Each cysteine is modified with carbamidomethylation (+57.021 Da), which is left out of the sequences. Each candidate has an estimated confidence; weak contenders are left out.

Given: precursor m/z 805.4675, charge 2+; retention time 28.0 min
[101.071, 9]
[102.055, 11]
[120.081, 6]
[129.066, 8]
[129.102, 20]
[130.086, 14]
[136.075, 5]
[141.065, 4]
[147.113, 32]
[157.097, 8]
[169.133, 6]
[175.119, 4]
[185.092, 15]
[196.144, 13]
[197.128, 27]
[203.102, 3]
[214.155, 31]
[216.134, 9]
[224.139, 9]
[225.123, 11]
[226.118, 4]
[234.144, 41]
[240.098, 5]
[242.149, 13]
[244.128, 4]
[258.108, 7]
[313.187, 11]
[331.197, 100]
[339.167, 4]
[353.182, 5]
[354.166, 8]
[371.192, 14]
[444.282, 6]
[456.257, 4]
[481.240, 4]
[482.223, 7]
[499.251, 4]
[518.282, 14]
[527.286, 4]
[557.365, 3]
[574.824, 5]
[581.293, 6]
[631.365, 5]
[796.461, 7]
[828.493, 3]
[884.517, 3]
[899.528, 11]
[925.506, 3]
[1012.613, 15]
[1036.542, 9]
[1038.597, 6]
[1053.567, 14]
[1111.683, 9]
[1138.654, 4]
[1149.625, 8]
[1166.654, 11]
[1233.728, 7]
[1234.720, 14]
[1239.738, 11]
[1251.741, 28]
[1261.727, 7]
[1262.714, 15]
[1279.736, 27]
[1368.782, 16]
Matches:
  QLEQVIARDLLPSK, probability 99%
Calculated monoisotopic mass: 1608.9199 Da
Precursor mass error: +0.3 ppm
Share of listed intensity explained: 84%
Bonds covered: 11 of 13
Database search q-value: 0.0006
Stretches of unproven order: Q1-L2, R8-D9
Assigned peaks:
101.071 → a1
102.055 → imm. E
129.102 → y1-H2O
130.086 → y1-NH3
147.113 → y1
157.097 → internal PS-CO
185.092 → internal PS
214.155 → a2
216.134 → y2-H2O
224.139 → b2-H2O
225.123 → b2-NH3
234.144 → y2
240.098 → internal EQ-H2O
242.149 → b2
258.108 → internal EQ
313.187 → y3-H2O
331.197 → y3
353.182 → b3-H2O
354.166 → b3-NH3
371.192 → b3
444.282 → y4
456.257 → internal IARD
481.240 → b4-H2O
482.223 → b4-NH3
499.251 → b4
518.282 → b9-H2O 2+
527.286 → b9 2+
557.365 → y5
574.824 → b10-H2O 2+
581.293 → b5-NH3
631.365 → b11-H2O 2+
796.461 → p-H2O 2+
828.493 → y7
899.528 → y8
1012.613 → y9
1036.542 → b9-NH3
1053.567 → b9
1111.683 → y10
1138.654 → a10
1149.625 → b10-NH3
1166.654 → b10
1239.738 → y11
1251.741 → a11
1261.727 → b11-H2O
1262.714 → b11-NH3
1279.736 → b11
1368.782 → y12

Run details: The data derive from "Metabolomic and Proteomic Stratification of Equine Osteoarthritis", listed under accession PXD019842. Derived from Equus caballus. Synovial fluid from horses with varying osteoarthritis severity was analysed by label-free proteomics, both native and after ProteoMiner depletion. The study aims to find protein markers that stratify osteoarthritis severity. Recorded for this sample: material: synovial fluid; extract: ProteoMiner depleted. The protease here was trypsin. Data were collected on Q Exactive.